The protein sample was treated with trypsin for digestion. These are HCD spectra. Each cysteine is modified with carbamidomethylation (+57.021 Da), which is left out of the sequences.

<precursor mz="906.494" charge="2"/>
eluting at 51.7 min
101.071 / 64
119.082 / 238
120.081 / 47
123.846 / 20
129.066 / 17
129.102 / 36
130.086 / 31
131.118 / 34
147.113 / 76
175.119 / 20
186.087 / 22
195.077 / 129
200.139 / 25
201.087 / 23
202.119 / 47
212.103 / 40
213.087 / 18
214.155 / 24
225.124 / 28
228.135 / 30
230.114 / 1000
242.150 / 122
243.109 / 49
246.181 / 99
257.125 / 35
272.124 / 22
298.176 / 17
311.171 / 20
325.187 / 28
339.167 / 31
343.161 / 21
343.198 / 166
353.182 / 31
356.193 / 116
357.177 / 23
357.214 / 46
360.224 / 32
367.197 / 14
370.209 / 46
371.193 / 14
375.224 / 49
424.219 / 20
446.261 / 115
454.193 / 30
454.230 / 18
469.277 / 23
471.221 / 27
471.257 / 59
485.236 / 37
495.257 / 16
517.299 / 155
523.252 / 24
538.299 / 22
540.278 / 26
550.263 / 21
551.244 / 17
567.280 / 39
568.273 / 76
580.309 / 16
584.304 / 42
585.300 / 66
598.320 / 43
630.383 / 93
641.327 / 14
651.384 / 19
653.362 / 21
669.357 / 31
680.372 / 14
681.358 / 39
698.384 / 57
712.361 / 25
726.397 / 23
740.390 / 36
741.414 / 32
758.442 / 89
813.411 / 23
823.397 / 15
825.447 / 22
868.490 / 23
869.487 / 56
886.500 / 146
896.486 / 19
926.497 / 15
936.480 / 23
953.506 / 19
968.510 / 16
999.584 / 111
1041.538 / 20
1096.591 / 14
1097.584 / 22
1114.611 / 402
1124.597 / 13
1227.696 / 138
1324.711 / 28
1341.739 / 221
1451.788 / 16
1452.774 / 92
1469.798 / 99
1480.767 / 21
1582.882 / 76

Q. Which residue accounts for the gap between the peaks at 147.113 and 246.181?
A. Gap: 99.068 | Match: valine (V) | Residue mass: 99.068

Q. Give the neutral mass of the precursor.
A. (m/z − 1.00728) × 2 = 1810.973 Da.

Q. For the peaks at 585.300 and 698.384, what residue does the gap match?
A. Difference 113.084, in line with leucine or isoleucine (L/I) (residue mass 113.084).

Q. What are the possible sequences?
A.
- TQIQNIDIQQLAAEVK - 0.99

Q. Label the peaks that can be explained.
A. b2 230.114, y10 1114.611, y12 1341.739, b3 343.198, y5 517.299, y8 886.500, y11 1227.696, QI internal 242.150, IQN internal 356.193, y4 446.261, y9 999.584, y13 1469.798, y2 246.181, y6 630.383, y13-17 1452.774, y7 758.442, b5-17 568.273, y1 147.113, y14 1582.882, b5 585.300, imm. Q 101.071, b4 471.257, b6 698.384, y3 375.224, QN internal 243.109, a2 202.119, QIQ internal 370.209, y3-18 357.214, b2-18 212.103, b6-17 681.358, DIQQ internal 485.236, y1-18 129.102, QQ internal 257.125, y7-17 741.414, y1-17 130.086, NI internal 228.135, b3-18 325.187, y12-17 1324.711, QNID internal 471.221, NI-28 internal 200.139, QI-28 internal 214.155, IQNI internal 469.277, b7 813.411, AE internal 201.087, y13-18^2 726.397, DIQ internal 357.177, y8-18 868.490, y10-17 1097.584, AAE internal 272.124, NID internal 343.161, b4-17 454.230, b2-17 213.087, y13-18 1451.788, b8 926.497, b6-18 680.372, AAEV internal 371.193, y10-18 1096.591

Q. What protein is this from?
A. Apolipoprotein B-100 (Apob, E9Q414), residues 2270 to 2285.

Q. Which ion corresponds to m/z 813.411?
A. The peak at m/z 813.411 is b7: the first 7 residues (TQIQNID), charge 1+.